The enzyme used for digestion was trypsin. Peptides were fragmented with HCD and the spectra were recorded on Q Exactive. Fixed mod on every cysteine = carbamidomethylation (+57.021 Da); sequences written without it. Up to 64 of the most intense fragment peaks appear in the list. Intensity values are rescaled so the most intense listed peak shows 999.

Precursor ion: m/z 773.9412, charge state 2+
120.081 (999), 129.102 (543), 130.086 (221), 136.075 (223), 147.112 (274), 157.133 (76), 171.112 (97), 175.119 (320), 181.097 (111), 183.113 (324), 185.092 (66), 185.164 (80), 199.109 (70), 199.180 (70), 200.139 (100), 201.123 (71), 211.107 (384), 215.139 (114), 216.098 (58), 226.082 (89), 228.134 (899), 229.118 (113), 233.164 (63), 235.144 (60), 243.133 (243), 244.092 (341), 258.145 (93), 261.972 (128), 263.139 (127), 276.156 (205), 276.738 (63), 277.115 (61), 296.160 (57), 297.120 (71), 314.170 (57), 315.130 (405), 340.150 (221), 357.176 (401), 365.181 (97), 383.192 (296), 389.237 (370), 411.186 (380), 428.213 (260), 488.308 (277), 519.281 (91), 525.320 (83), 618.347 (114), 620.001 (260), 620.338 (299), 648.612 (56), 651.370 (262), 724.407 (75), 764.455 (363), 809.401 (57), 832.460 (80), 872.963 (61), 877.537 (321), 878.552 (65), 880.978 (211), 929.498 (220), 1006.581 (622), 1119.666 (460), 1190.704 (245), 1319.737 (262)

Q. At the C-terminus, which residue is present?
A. Lysine, written K.

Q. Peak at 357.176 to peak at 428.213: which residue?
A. The gap amounts to 71.037; the matching residue is alanine (A) at residue mass 71.037.

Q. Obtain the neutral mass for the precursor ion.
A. 1545.868 Da [(m/z − 1.00728) × 2].

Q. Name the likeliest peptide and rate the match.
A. LNEALEILYVIEK - very strong, 99%

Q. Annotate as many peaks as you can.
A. y1 +K = 147.112, y2 +E = 276.156, y3 +I = 389.237, y4 +V = 488.308, y5 +Y = 651.370, y6 +L = 764.455, y7 +I = 877.537, y8 +E = 1006.581, y9 +L = 1119.666, y10 +A = 1190.704, y11 +E = 1319.737, b2 +LN = 228.134, b3 +E = 357.176, b4 +A = 428.213, y1-H2O = 129.102, y1-NH3 = 130.086, y2-H2O = 258.145, b2-NH3 = 211.107, b3-NH3 = 340.150, b4-NH3 = 411.186, a2 = 200.139, internal-LE-CO = 215.139, internal-NE-CO = 216.098, internal-NE-H2O = 226.082, internal-YV-CO = 235.144, internal-LE = 243.133, internal-NE = 244.092, internal-YV = 263.139, internal-EAL-H2O = 296.160, internal-NEA-H2O = 297.120, internal-EAL = 314.170, internal-NEA = 315.130, internal-EILY = 519.281, immonium Y = 136.075